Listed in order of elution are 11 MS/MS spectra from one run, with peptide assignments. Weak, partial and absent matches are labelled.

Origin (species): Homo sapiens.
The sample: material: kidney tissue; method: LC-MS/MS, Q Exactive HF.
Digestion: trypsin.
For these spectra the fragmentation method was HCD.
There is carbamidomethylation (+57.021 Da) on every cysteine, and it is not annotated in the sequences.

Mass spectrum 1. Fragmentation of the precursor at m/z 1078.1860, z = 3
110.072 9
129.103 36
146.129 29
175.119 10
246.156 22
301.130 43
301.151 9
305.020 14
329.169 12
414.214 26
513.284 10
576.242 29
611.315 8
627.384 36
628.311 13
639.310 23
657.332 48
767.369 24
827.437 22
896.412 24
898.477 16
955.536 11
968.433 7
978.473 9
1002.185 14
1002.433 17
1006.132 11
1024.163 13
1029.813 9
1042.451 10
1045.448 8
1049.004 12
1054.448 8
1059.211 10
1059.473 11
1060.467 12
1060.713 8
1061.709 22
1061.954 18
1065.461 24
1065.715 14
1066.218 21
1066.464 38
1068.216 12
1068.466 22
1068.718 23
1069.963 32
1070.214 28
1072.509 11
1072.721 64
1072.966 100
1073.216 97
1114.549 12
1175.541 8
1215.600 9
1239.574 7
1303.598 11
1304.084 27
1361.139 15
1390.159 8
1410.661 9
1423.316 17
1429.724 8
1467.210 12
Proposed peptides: {"YHLVDKEHDSAEGSHVSGQSNGRDPQALAK": "35%", "YHLVDKEHDSGEGSHISGQSNGRDPQALAK": "25%"}
Another sequence also explains some of the peaks.
Annotated peaks for the first candidate:
110.072 9 imm(H)
129.103 36 y1-H2O
146.129 29 unassigned
175.119 10 unassigned
246.156 22 unassigned
301.130 43 b2
301.151 9 unassigned
305.020 14 unassigned
329.169 12 unassigned
414.214 26 b3
513.284 10 b4
576.242 29 unassigned
611.315 8 unassigned
627.384 36 y6
628.311 13 b5
639.310 23 unassigned
657.332 48 unassigned
767.369 24 unassigned
827.437 22 unassigned
896.412 24 unassigned
898.477 16 unassigned
955.536 11 y9
968.433 7 unassigned
978.473 9 unassigned
1002.185 14 unassigned
1002.433 17 unassigned
1006.132 11 unassigned
1024.163 13 unassigned
1029.813 9 unassigned
1042.451 10 unassigned
1045.448 8 unassigned
1049.004 12 unassigned
1054.448 8 unassigned
1059.211 10 unassigned
1059.473 11 unassigned
1060.467 12 unassigned
1060.713 8 unassigned
1061.709 22 unassigned
1061.954 18 unassigned
1065.461 24 unassigned
1065.715 14 unassigned
1066.218 21 unassigned
1066.464 38 unassigned
1068.216 12 unassigned
1068.466 22 unassigned
1068.718 23 unassigned
1069.963 32 unassigned
1070.214 28 unassigned
1072.509 11 prec-NH3+++
1072.721 64 unassigned
1072.966 100 unassigned
1073.216 97 unassigned
1114.549 12 unassigned
1175.541 8 unassigned
1215.600 9 unassigned
1239.574 7 unassigned
1303.598 11 b24++
1304.084 27 unassigned
1361.139 15 unassigned
1390.159 8 unassigned
1410.661 9 unassigned
1423.316 17 unassigned
1429.724 8 unassigned
1467.210 12 unassigned

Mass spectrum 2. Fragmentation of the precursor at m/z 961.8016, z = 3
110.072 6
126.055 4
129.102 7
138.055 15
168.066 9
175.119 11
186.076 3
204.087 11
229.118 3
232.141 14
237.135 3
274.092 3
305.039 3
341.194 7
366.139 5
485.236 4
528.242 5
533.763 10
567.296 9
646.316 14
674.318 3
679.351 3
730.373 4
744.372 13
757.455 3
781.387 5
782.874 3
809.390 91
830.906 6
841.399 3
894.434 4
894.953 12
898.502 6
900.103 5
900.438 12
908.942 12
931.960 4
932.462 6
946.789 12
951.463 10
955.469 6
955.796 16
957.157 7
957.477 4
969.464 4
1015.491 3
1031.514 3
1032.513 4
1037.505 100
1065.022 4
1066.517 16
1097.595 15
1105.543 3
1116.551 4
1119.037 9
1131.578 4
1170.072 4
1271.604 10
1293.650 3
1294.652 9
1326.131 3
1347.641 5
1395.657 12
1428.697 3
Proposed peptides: {"SPRPQQDPARPQEPTMPPPETPSEGR at M+1": "90%"}
Modified residues: none; Calculated mass: 2881.3777 Da; Backbone bonds with an ion: 11 of 25; Source protein: Protein PML (PML, P29590); Protein positions: 8-33
Annotated peaks:
110.072 6 unassigned
126.055 4 unassigned
129.102 7 unassigned
138.055 15 unassigned
168.066 9 unassigned
175.119 11 y1
186.076 3 unassigned
204.087 11 unassigned
229.118 3 unassigned
232.141 14 y2
237.135 3 unassigned
274.092 3 unassigned
305.039 3 unassigned
341.194 7 b3
366.139 5 unassigned
485.236 4 y9++
528.242 5 y5-NH3
533.763 10 y10++
567.296 9 b10++
646.316 14 y6
674.318 3 unassigned
679.351 3 internal-PARPQE
730.373 4 unassigned
744.372 13 b13++
757.455 3 unassigned
781.387 5 unassigned
782.874 3 unassigned
809.390 91 b7
830.906 6 unassigned
841.399 3 unassigned
894.434 4 unassigned
894.953 12 unassigned
898.502 6 unassigned
900.103 5 y24+++
900.438 12 b16-NH3++
908.942 12 b16++
931.960 4 unassigned
932.462 6 y25+++
946.789 12 unassigned
951.463 10 unassigned
955.469 6 prec-H2O+++
955.796 16 prec-NH3+++
957.157 7 unassigned
957.477 4 b17++
969.464 4 y9
1015.491 3 unassigned
1031.514 3 unassigned
1032.513 4 unassigned
1037.505 100 y19++
1065.022 4 unassigned
1066.517 16 y10
1097.595 15 unassigned
1105.543 3 unassigned
1116.551 4 b10-NH3
1119.037 9 b20++
1131.578 4 unassigned
1170.072 4 unassigned
1271.604 10 y23++
1293.650 3 unassigned
1294.652 9 unassigned
1326.131 3 b24++
1347.641 5 unassigned
1395.657 12 y13
1428.697 3 unassigned

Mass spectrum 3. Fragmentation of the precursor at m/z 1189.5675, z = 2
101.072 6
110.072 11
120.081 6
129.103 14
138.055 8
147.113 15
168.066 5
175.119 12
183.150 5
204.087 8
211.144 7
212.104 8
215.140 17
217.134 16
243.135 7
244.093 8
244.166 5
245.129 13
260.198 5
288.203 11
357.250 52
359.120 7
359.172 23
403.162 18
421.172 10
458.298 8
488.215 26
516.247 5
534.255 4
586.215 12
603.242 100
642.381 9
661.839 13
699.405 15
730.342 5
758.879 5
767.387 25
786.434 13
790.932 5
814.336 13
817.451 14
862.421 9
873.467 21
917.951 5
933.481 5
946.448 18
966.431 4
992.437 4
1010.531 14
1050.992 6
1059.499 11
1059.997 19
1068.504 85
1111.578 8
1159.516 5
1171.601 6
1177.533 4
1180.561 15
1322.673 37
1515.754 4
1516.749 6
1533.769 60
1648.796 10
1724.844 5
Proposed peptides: {"EIPFNEDPNPNTHSSGPSTPLK": "99%"}
Modified residues: none; Calculated mass: 2377.1186 Da; Backbone bonds with an ion: 15 of 21; Source protein: C2 domain-containing protein 5 (C2CD5, Q86YS7); Protein positions: 267-288
Annotated peaks:
101.072 6 unassigned
110.072 11 imm(H)
120.081 6 imm(F)
129.103 14 y1-H2O
138.055 8 unassigned
147.113 15 y1
168.066 5 unassigned
175.119 12 unassigned
183.150 5 internal-IP-CO
204.087 8 unassigned
211.144 7 internal-IP
212.104 8 internal-PN
215.140 17 a2
217.134 16 internal-PF-CO
243.135 7 b2
244.093 8 internal-NE
244.166 5 unassigned
245.129 13 internal-PF
260.198 5 y2
288.203 11 unassigned
357.250 52 y3
359.120 7 internal-NED
359.172 23 internal-PFN
403.162 18 unassigned
421.172 10 unassigned
458.298 8 y4
488.215 26 internal-PFNE
516.247 5 unassigned
534.255 4 unassigned
586.215 12 unassigned
603.242 100 internal-PFNED
642.381 9 y6
661.839 13 y13++
699.405 15 y7
730.342 5 b6
758.879 5 y15-NH3++
767.387 25 y15++
786.434 13 y8
790.932 5 unassigned
814.336 13 unassigned
817.451 14 unassigned
862.421 9 unassigned
873.467 21 y9
917.951 5 unassigned
933.481 5 unassigned
946.448 18 y18++
966.431 4 unassigned
992.437 4 unassigned
1010.531 14 y10
1050.992 6 unassigned
1059.499 11 y20-H2O++
1059.997 19 y20-NH3++
1068.504 85 y20++
1111.578 8 y11
1159.516 5 unassigned
1171.601 6 unassigned
1177.533 4 unassigned
1180.561 15 prec-H2O++
1322.673 37 y13
1515.754 4 y15-H2O
1516.749 6 y15-NH3
1533.769 60 y15
1648.796 10 y16
1724.844 5 unassigned

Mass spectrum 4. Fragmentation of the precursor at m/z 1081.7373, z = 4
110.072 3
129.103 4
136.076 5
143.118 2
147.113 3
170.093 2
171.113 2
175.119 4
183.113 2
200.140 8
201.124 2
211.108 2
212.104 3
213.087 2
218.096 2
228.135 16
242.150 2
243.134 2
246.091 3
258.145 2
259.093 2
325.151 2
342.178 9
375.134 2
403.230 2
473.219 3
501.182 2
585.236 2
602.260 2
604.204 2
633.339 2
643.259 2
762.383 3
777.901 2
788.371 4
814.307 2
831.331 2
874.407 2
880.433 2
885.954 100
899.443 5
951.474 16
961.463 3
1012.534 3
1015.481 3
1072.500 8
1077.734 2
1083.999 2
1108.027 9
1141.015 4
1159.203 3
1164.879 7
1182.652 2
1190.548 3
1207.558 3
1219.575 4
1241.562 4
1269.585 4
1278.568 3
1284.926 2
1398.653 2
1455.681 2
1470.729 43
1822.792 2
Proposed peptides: {"NLNMENDPNNEEIDEVTHPNGNYDTELQALHEMVQQK at M+1": "90%"}
Modified residues: none; Calculated mass: 4321.9128 Da; Backbone bonds with an ion: 14 of 36; Source protein: Phosphoinositide 3-kinase regulatory subunit 4 (PIK3R4, Q99570); Protein positions: 504-540
Annotated peaks:
110.072 3 imm(H)
129.103 4 y1-H2O
136.076 5 imm(Y)
143.118 2 unassigned
147.113 3 y1
170.093 2 unassigned
171.113 2 unassigned
175.119 4 unassigned
183.113 2 unassigned
200.140 8 a2
201.124 2 unassigned
211.108 2 b2-NH3
212.104 3 unassigned
213.087 2 unassigned
218.096 2 unassigned
228.135 16 b2
242.150 2 unassigned
243.134 2 unassigned
246.091 3 unassigned
258.145 2 y2-NH3
259.093 2 unassigned
325.151 2 b3-NH3
342.178 9 b3
375.134 2 internal-NME
403.230 2 y3
473.219 3 b4
501.182 2 unassigned
585.236 2 b5-NH3
602.260 2 b5
604.204 2 unassigned
633.339 2 y5
643.259 2 unassigned
762.383 3 y6
777.901 2 y13++
788.371 4 unassigned
814.307 2 b7-NH3
831.331 2 b7
874.407 2 unassigned
880.433 2 unassigned
885.954 100 unassigned
899.443 5 y7
951.474 16 unassigned
961.463 3 unassigned
1012.534 3 y8
1015.481 3 unassigned
1072.500 8 unassigned
1077.734 2 unassigned
1083.999 2 unassigned
1108.027 9 y19++
1141.015 4 unassigned
1159.203 3 unassigned
1164.879 7 y30+++
1182.652 2 unassigned
1190.548 3 unassigned
1207.558 3 unassigned
1219.575 4 unassigned
1241.562 4 unassigned
1269.585 4 unassigned
1278.568 3 unassigned
1284.926 2 unassigned
1398.653 2 y24++
1455.681 2 unassigned
1470.729 43 unassigned
1822.792 2 unassigned

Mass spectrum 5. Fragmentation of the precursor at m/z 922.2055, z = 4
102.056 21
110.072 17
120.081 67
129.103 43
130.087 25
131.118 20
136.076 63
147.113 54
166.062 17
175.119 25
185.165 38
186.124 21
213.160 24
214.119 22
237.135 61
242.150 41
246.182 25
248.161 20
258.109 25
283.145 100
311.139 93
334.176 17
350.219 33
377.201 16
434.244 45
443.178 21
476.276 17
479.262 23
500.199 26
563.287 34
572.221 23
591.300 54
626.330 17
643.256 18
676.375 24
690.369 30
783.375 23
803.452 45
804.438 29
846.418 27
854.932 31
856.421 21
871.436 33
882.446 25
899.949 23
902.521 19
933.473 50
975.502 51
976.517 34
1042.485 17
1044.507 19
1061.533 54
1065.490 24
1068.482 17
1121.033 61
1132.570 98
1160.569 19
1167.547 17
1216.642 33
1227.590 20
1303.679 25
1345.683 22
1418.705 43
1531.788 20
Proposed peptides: {"VHIEFTEGEDKITLEGPTEDVNVAQEQIEGMVK at M+1": "90%"}
Modified residues: none; Calculated mass: 3683.7876 Da; Backbone bonds with an ion: 19 of 32; Source protein: Vigilin (HDLBP, Q00341); Protein positions: 397-429
Annotated peaks:
102.056 21 imm(E)
110.072 17 imm(H)
120.081 67 imm(F)
129.103 43 y1-H2O
130.087 25 y1-NH3
131.118 20 unassigned
136.076 63 unassigned
147.113 54 y1
166.062 17 unassigned
175.119 25 unassigned
185.165 38 unassigned
186.124 21 internal-VN-CO
213.160 24 unassigned
214.119 22 internal-VN
237.135 61 b2
242.150 41 internal-QI
246.182 25 y2
248.161 20 unassigned
258.109 25 internal-QE
283.145 100 unassigned
311.139 93 unassigned
334.176 17 unassigned
350.219 33 b3
377.201 16 unassigned
434.244 45 y4
443.178 21 internal-PTED
476.276 17 unassigned
479.262 23 b4
500.199 26 unassigned
563.287 34 y5
572.221 23 unassigned
591.300 54 unassigned
626.330 17 b5
643.256 18 unassigned
676.375 24 y6
690.369 30 unassigned
783.375 23 unassigned
803.452 45 unassigned
804.438 29 unassigned
846.418 27 unassigned
854.932 31 unassigned
856.421 21 b7
871.436 33 b15++
882.446 25 unassigned
899.949 23 b16++
902.521 19 unassigned
933.473 50 y8
975.502 51 unassigned
976.517 34 unassigned
1042.485 17 b9
1044.507 19 y9-NH3
1061.533 54 y9
1065.490 24 unassigned
1068.482 17 unassigned
1121.033 61 b20++
1132.570 98 y10
1160.569 19 unassigned
1167.547 17 unassigned
1216.642 33 unassigned
1227.590 20 b22++
1303.679 25 unassigned
1345.683 22 y12
1418.705 43 unassigned
1531.788 20 unassigned

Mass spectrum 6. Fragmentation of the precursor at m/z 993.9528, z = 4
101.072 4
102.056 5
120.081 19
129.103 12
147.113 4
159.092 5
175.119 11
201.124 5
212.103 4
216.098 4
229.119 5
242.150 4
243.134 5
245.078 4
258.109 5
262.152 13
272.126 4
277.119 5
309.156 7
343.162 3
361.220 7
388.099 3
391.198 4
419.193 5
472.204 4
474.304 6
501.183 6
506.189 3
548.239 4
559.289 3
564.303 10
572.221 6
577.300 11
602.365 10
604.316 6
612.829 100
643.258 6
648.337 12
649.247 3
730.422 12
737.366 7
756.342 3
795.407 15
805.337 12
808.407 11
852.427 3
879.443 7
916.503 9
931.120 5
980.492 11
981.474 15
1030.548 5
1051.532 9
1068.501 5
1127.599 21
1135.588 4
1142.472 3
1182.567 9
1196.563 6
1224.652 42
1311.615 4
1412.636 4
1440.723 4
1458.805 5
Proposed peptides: {"KFDSVAFGESQSEDEQFENDLETDPPNWQQLVSR at M+1": "90%"}
Modified residues: none; Calculated mass: 3970.7769 Da; Backbone bonds with an ion: 20 of 33; Source protein: Rho guanine nucleotide exchange factor 12 (ARHGEF12, Q9NZN5); Protein positions: 742-775
Annotated peaks:
101.072 4 imm(Q)
102.056 5 imm(E)
120.081 19 imm(F)
129.103 12 unassigned
147.113 4 unassigned
159.092 5 imm(W)
175.119 11 y1
201.124 5 internal-DL-CO
212.103 4 internal-PN
216.098 4 internal-SQ
229.119 5 internal-DL
242.150 4 internal-QL
243.134 5 internal-LE
245.078 4 internal-ED
258.109 5 internal-EQ
262.152 13 y2
272.126 4 unassigned
277.119 5 internal-FE
309.156 7 internal-PPN
343.162 3 internal-NDL
361.220 7 y3
388.099 3 unassigned
391.198 4 b3
419.193 5 unassigned
472.204 4 internal-ENDL
474.304 6 y4
501.183 6 unassigned
506.189 3 internal-FEND
548.239 4 unassigned
559.289 3 b5-H2O
564.303 10 y9++
572.221 6 unassigned
577.300 11 b5
602.365 10 y5
604.316 6 y10-NH3++
612.829 100 y10++
643.258 6 unassigned
648.337 12 b6
649.247 3 unassigned
730.422 12 y6
737.366 7 unassigned
756.342 3 unassigned
795.407 15 b7
805.337 12 unassigned
808.407 11 unassigned
852.427 3 b8
879.443 7 unassigned
916.503 9 y7
931.120 5 unassigned
980.492 11 unassigned
981.474 15 b9
1030.548 5 y8
1051.532 9 unassigned
1068.501 5 b10
1127.599 21 y9
1135.588 4 unassigned
1142.472 3 unassigned
1182.567 9 unassigned
1196.563 6 b11
1224.652 42 y10
1311.615 4 unassigned
1412.636 4 b13
1440.723 4 y12
1458.805 5 unassigned

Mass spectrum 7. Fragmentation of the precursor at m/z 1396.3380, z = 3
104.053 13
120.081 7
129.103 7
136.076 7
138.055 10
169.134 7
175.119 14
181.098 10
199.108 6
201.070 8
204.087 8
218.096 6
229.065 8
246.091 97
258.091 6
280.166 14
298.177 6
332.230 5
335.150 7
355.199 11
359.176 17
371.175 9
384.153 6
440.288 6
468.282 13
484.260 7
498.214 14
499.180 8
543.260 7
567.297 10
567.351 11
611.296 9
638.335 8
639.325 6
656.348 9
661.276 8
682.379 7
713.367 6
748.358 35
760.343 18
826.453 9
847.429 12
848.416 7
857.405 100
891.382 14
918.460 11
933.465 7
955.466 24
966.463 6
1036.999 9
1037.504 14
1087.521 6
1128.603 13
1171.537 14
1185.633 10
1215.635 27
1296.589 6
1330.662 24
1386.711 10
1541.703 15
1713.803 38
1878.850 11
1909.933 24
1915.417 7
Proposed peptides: {"MNIPTVGIVDTNCNPCLITYPVPGNDDSPLAVHLYCR at M+1": "90%"}
Modified residues: only the fixed ones; Calculated mass: 4184.9792 Da; Backbone bonds with an ion: 19 of 36; Source protein: Small ribosomal subunit protein uS2m (MRPS2, Q9Y399); Protein positions: 215-251
Annotated peaks:
104.053 13 imm(M)
120.081 7 unassigned
129.103 7 unassigned
136.076 7 imm(Y)
138.055 10 unassigned
169.134 7 unassigned
175.119 14 y1
181.098 10 internal-PT-H2O
199.108 6 internal-PT
201.070 8 unassigned
204.087 8 unassigned
218.096 6 a2
229.065 8 b2-NH3
246.091 97 b2
258.091 6 internal-PC
280.166 14 internal-PTV-H2O
298.177 6 internal-PTV
332.230 5 unassigned
335.150 7 y2
355.199 11 internal-PTVG
359.176 17 b3
371.175 9 internal-PCL
384.153 6 internal-PGND
440.288 6 unassigned
468.282 13 internal-PTVGI
484.260 7 internal-PCLI
498.214 14 y3
499.180 8 internal-PGNDD
543.260 7 unassigned
567.297 10 unassigned
567.351 11 internal-PTVGIV
611.296 9 y4
638.335 8 b6-H2O
639.325 6 b6-NH3
656.348 9 b6
661.276 8 unassigned
682.379 7 unassigned
713.367 6 b7
748.358 35 y5
760.343 18 unassigned
826.453 9 b8
847.429 12 y6
848.416 7 unassigned
857.405 100 y15++
891.382 14 unassigned
918.460 11 y7
933.465 7 unassigned
955.466 24 y17++
966.463 6 unassigned
1036.999 9 y18++
1037.504 14 y18++ M+1
1087.521 6 y19++
1128.603 13 y9
1171.537 14 unassigned
1185.633 10 unassigned
1215.635 27 y10
1296.589 6 unassigned
1330.662 24 y11
1386.711 10 unassigned
1541.703 15 unassigned
1713.803 38 y15
1878.850 11 unassigned
1909.933 24 y17
1915.417 7 unassigned

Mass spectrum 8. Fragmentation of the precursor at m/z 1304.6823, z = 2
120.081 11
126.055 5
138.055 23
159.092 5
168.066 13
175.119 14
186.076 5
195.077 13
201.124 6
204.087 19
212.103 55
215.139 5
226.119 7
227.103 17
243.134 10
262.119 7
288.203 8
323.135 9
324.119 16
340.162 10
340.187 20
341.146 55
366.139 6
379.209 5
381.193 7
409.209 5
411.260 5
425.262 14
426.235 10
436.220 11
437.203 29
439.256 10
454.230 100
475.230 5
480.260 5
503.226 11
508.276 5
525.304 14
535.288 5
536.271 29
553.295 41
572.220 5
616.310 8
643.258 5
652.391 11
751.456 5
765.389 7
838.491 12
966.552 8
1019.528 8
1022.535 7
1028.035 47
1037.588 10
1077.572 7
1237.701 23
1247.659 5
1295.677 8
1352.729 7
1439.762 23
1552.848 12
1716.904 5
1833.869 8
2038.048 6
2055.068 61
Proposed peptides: {"NPELVPQNYISDSLAQSVVQHLR at M+1": "90%"}
Modified residues: none; Calculated mass: 2606.3453 Da; Backbone bonds with an ion: 16 of 22; Source protein: von Willebrand factor A domain-containing protein 8 (VWA8, A3KMH1); Protein positions: 72-94
Annotated peaks:
120.081 11 unassigned
126.055 5 unassigned
138.055 23 unassigned
159.092 5 unassigned
168.066 13 unassigned
175.119 14 y1
186.076 5 unassigned
195.077 13 b2-NH3
201.124 6 internal-IS
204.087 19 unassigned
212.103 55 b2
215.139 5 internal-EL-CO
226.119 7 internal-PQ
227.103 17 internal-PE
243.134 10 internal-EL
262.119 7 unassigned
288.203 8 y2
323.135 9 b3-H2O
324.119 16 b3-NH3
340.162 10 internal-PQN
340.187 20 internal-PEL
341.146 55 b3
366.139 6 unassigned
379.209 5 internal-QHL
381.193 7 unassigned
409.209 5 unassigned
411.260 5 unassigned
425.262 14 y3
426.235 10 a4
436.220 11 b4-H2O
437.203 29 b4-NH3
439.256 10 internal-PELV
454.230 100 b4
475.230 5 unassigned
480.260 5 unassigned
503.226 11 internal-PQNY
508.276 5 unassigned
525.304 14 a5
535.288 5 b5-H2O
536.271 29 b5-NH3
553.295 41 b5
572.220 5 unassigned
616.310 8 internal-PQNYI
643.258 5 unassigned
652.391 11 y5
751.456 5 y6
765.389 7 unassigned
838.491 12 y7
966.552 8 y8
1019.528 8 y18-NH3++
1022.535 7 unassigned
1028.035 47 y18++
1037.588 10 y9
1077.572 7 y19++
1237.701 23 y11
1247.659 5 unassigned
1295.677 8 prec-NH3++
1352.729 7 y12
1439.762 23 y13
1552.848 12 y14
1716.904 5 unassigned
1833.869 8 unassigned
2038.048 6 unassigned
2055.068 61 unassigned

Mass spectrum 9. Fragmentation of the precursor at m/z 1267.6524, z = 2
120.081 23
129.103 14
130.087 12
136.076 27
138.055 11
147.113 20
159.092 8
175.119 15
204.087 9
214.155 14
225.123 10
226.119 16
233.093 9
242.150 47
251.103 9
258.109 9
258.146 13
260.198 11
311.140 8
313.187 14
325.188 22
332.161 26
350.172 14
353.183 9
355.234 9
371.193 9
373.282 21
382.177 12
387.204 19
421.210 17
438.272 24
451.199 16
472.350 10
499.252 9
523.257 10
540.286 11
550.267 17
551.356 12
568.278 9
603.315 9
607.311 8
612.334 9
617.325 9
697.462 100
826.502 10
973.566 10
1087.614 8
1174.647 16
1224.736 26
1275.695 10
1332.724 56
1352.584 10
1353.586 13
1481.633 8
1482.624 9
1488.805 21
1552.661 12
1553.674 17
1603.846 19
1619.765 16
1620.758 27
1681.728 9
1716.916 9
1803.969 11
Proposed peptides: {"YSVAFYSLDGVGTSNFEPQVLIK": "90%"}
Modified residues: none; Calculated mass: 2533.2741 Da; Backbone bonds with an ion: 19 of 22; Source protein: Laminin subunit alpha-1 (LAMA1, P25391); Protein positions: 1239-1261
Annotated peaks:
120.081 23 imm(F)
129.103 14 y1-H2O
130.087 12 y1-NH3
136.076 27 imm(Y)
138.055 11 unassigned
147.113 20 y1
159.092 8 unassigned
175.119 15 unassigned
204.087 9 unassigned
214.155 14 unassigned
225.123 10 unassigned
226.119 16 internal-PQ
233.093 9 b2-H2O
242.150 47 unassigned
251.103 9 b2
258.109 9 unassigned
258.146 13 internal-SVA
260.198 11 y2
311.140 8 internal-FY
313.187 14 unassigned
325.188 22 internal-PQV
332.161 26 b3-H2O
350.172 14 b3
353.183 9 unassigned
355.234 9 unassigned
371.193 9 unassigned
373.282 21 y3
382.177 12 internal-AFY
387.204 19 unassigned
421.210 17 b4
438.272 24 internal-PQVL
451.199 16 unassigned
472.350 10 y4
499.252 9 unassigned
523.257 10 unassigned
540.286 11 a5
550.267 17 b5-H2O
551.356 12 internal-PQVLI
568.278 9 b5
603.315 9 unassigned
607.311 8 unassigned
612.334 9 unassigned
617.325 9 unassigned
697.462 100 y6
826.502 10 y7
973.566 10 y8
1087.614 8 y9
1174.647 16 y10
1224.736 26 unassigned
1275.695 10 y11
1332.724 56 y12
1352.584 10 unassigned
1353.586 13 unassigned
1481.633 8 unassigned
1482.624 9 unassigned
1488.805 21 y14
1552.661 12 unassigned
1553.674 17 unassigned
1603.846 19 y15
1619.765 16 unassigned
1620.758 27 unassigned
1681.728 9 unassigned
1716.916 9 y16
1803.969 11 y17

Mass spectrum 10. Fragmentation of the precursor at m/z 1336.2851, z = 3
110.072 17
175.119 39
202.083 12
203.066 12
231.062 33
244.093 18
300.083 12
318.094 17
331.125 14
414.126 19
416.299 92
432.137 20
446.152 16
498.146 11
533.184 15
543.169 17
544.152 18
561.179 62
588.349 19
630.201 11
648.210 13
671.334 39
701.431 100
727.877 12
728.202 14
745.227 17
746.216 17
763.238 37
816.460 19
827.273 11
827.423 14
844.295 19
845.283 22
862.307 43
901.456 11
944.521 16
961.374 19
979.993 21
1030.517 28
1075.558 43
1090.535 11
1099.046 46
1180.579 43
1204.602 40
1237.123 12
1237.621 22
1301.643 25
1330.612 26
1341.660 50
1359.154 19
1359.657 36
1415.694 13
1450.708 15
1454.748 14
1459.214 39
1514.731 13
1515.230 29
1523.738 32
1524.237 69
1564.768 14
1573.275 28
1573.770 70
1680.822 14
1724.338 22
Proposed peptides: {"DDSNESDVVESLDEIYHTGTFAQIHEMQDLGDKLR": "99%"}
Modified residues: none; Calculated mass: 4005.8174 Da; Backbone bonds with an ion: 28 of 34; Source protein: Lon protease homolog, mitochondrial (LONP1, P36776); Protein positions: 171-205
Annotated peaks:
110.072 17 imm(H)
175.119 39 y1
202.083 12 internal-SN
203.066 12 a2
231.062 33 b2
244.093 18 internal-NE
300.083 12 b3-H2O
318.094 17 b3
331.125 14 internal-SNE
414.126 19 b4-H2O
416.299 92 y3
432.137 20 b4
446.152 16 internal-DSNE
498.146 11 unassigned
533.184 15 a5
543.169 17 b5-H2O
544.152 18 b5-NH3
561.179 62 b5
588.349 19 y5
630.201 11 b6-H2O
648.210 13 b6
671.334 39 y11++
701.431 100 y6
727.877 12 y12++
728.202 14 unassigned
745.227 17 b7-H2O
746.216 17 b7-NH3
763.238 37 b7
816.460 19 y7
827.273 11 unassigned
827.423 14 y14++
844.295 19 b8-H2O
845.283 22 b8-NH3
862.307 43 b8
901.456 11 unassigned
944.521 16 y8
961.374 19 b9
979.993 21 y17++
1030.517 28 y18++
1075.558 43 y9
1090.535 11 y19-NH3++
1099.046 46 y19++
1180.579 43 y20++
1204.602 40 y10
1237.123 12 y21++
1237.621 22 y21++ M+1
1301.643 25 y22++
1330.612 26 prec-NH3+++
1341.660 50 y11
1359.154 19 y23++
1359.657 36 y23++ M+1
1415.694 13 y24++
1450.708 15 y25-NH3++
1454.748 14 y12
1459.214 39 y25++
1514.731 13 y26-H2O++
1515.230 29 y26-NH3++
1523.738 32 y26++
1524.237 69 y26++ M+1
1564.768 14 unassigned
1573.275 28 y27++
1573.770 70 y27++ M+1
1680.822 14 unassigned
1724.338 22 unassigned

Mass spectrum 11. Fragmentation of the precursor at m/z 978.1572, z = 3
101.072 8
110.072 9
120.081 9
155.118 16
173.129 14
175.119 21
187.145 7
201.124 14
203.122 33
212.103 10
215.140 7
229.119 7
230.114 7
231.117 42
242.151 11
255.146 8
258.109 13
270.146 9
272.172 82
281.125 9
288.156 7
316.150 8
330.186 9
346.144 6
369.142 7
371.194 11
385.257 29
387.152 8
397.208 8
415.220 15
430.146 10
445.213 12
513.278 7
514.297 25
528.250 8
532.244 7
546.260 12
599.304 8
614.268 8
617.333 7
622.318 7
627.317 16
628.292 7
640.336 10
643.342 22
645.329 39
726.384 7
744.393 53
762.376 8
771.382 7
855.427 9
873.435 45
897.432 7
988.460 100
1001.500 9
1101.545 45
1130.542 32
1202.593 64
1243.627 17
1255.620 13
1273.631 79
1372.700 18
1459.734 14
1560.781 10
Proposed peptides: {"VMVDSLVEQEIQTSVATLDETEELPR at M+1": "90%"}
Modified residues: none; Calculated mass: 2930.4430 Da; Backbone bonds with an ion: 22 of 25; Source protein: Nuclear pore complex protein Nup107 (NUP107, P57740); Protein positions: 455-480
Annotated peaks:
101.072 8 imm(Q)
110.072 9 unassigned
120.081 9 unassigned
155.118 16 unassigned
173.129 14 internal-SL-CO
175.119 21 y1
187.145 7 internal-TL-CO
201.124 14 internal-SL
203.122 33 a2
212.103 10 internal-QT-H2O
215.140 7 internal-TL
229.119 7 internal-VE
230.114 7 internal-QT
231.117 42 b2
242.151 11 internal-IQ
255.146 8 y2-NH3
258.109 13 internal-EQ
270.146 9 internal-TSV-H2O
272.172 82 y2
281.125 9 unassigned
288.156 7 internal-TSV
316.150 8 internal-DSL
330.186 9 b3
346.144 6 internal-MVD
369.142 7 internal-EQE-H2O
371.194 11 internal-QEI
385.257 29 y3
387.152 8 internal-EQE
397.208 8 unassigned
415.220 15 internal-VDSL
430.146 10 unassigned
445.213 12 b4
513.278 7 unassigned
514.297 25 y4
528.250 8 unassigned
532.244 7 b5
546.260 12 unassigned
599.304 8 unassigned
614.268 8 unassigned
617.333 7 a6
622.318 7 unassigned
627.317 16 b6-H2O
628.292 7 unassigned
640.336 10 unassigned
643.342 22 y5
645.329 39 b6
726.384 7 b7-H2O
744.393 53 b7
762.376 8 unassigned
771.382 7 unassigned
855.427 9 b8-H2O
873.435 45 b8
897.432 7 unassigned
988.460 100 y8
1001.500 9 b9
1101.545 45 y9
1130.542 32 b10
1202.593 64 y10
1243.627 17 b11
1255.620 13 y11-H2O
1273.631 79 y11
1372.700 18 y12
1459.734 14 y13
1560.781 10 y14